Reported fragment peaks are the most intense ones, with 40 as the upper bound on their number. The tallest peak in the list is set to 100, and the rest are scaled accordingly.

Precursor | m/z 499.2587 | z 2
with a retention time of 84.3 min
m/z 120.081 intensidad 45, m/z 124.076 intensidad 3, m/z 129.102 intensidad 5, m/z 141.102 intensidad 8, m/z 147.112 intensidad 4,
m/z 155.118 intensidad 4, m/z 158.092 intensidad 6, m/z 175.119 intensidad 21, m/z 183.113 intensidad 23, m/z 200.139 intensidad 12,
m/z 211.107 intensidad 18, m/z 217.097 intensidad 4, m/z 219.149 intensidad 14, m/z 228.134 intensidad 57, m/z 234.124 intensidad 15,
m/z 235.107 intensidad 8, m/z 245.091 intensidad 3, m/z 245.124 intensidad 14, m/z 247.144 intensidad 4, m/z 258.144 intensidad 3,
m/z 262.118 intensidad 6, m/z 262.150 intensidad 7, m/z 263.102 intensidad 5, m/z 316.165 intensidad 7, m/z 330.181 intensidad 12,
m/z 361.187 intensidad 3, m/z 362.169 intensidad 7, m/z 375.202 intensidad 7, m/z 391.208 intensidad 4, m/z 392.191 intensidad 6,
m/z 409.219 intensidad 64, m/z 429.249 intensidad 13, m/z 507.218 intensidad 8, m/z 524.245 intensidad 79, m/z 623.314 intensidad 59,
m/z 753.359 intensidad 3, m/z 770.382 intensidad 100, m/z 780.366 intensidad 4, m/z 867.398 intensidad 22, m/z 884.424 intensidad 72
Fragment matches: y1 175.119, y2 262.150, y3 409.219, y4 524.245, y5 623.314, y6 770.382, y7 884.424, b2 228.134, b3 375.202, y1-NH3 158.092, y2-NH3 245.124, y3-H2O 391.208, y3-NH3 392.191, y4-NH3 507.218, y6-NH3 753.359, y7-NH3 867.398, b2-NH3 211.107, a2 200.139, internal FS-H2O 217.097, internal FV-CO 219.149, internal NF-CO 234.124, internal FS 235.107, internal FV 247.144, internal NF 262.118, internal DF 263.102, internal NFV 361.187, internal FVD 362.169, imm F 120.081
First choice: INFVDFSR, probability 99%
Molecular formula: C46H68N12O13
Theoretical neutral mass: 996.5029 Da
Backbone bonds with an ion: 7 of 7
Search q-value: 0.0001
Stretches of unproven order: none

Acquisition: Biological source: Marchantia polymorpha. Cleavage enzyme: trypsin. Peptides were fragmented with HCD and the spectra were recorded on Orbitrap Exploris 480.